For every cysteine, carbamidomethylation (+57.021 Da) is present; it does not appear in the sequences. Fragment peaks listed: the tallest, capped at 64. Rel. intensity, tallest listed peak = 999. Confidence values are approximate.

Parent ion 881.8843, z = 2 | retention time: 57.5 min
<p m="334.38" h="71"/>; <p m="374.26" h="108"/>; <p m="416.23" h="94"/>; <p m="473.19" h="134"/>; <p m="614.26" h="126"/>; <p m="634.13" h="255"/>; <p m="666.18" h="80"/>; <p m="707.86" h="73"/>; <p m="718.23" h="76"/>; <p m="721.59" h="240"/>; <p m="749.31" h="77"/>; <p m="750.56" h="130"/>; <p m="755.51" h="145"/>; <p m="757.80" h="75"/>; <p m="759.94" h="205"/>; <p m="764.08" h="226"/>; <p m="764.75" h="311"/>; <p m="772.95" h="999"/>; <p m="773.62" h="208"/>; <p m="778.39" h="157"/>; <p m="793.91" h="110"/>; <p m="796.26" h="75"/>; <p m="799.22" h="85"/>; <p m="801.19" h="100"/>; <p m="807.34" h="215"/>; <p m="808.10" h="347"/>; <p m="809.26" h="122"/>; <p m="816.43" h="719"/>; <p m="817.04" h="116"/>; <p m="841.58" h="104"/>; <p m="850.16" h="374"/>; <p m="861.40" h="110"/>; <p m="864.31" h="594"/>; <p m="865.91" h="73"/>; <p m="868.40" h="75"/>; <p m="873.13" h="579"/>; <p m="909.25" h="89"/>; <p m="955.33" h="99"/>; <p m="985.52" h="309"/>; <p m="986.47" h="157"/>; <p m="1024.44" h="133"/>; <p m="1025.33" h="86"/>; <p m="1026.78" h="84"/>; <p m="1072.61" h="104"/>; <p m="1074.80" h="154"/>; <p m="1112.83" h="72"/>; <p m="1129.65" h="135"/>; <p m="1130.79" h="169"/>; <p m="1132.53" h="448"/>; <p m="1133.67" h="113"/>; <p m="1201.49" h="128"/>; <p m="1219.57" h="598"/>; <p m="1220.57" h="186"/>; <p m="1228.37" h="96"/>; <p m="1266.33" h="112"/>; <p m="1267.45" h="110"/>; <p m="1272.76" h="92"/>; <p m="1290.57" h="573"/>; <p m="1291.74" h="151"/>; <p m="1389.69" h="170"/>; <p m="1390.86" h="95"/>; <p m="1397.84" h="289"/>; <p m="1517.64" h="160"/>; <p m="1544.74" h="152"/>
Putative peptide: NMQVASFTYSHMM(+15.99)SL
Posterior probability: 0.65
Runners-up: NMQVASFTYSHM(+15.99)MSL - 0.30
These differ only in where the modification sits.
Precursor neutral mass: 1761.754 Da
Peak annotations, assuming the first:
b13^2+	772.95
b14^2+	816.43
y10	1219.57
prec-18^2+	873.13
y11	1290.57
y9	1132.53
y8	985.52
y10 isotope	1220.57
y12	1389.69
y13	1517.64
y8 isotope	986.47
b7	778.39
b13	1544.74
y11 isotope	1291.74
b10	1129.65
b4	473.19
b9-18	1024.44
b6-17	614.26
y9 isotope	1133.67
b8-18	861.40
b3	374.26
y12 isotope	1390.86
b9-18 isotope	1025.33

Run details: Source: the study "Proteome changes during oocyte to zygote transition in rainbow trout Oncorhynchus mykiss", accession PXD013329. Species: Oncorhynchus mykiss. Eggs bead-pulverized in 1% SDS; 100 µg protein run briefly into SDS-PAGE, lanes cut, reduced, alkylated, trypsin in-gel digested; nanoLC C18 60 min gradient, Orbitrap top-4 data-dependent acquisition. Experimental condition: material: egg; extract: 1% SDS lysate, in-gel trypsin digest. Protease used: trypsin. Tandem mass spectra were obtained on LTQ Orbitrap Elite by means of CID fragmentation. Expect fragment mass errors of up to 0.5 m/z.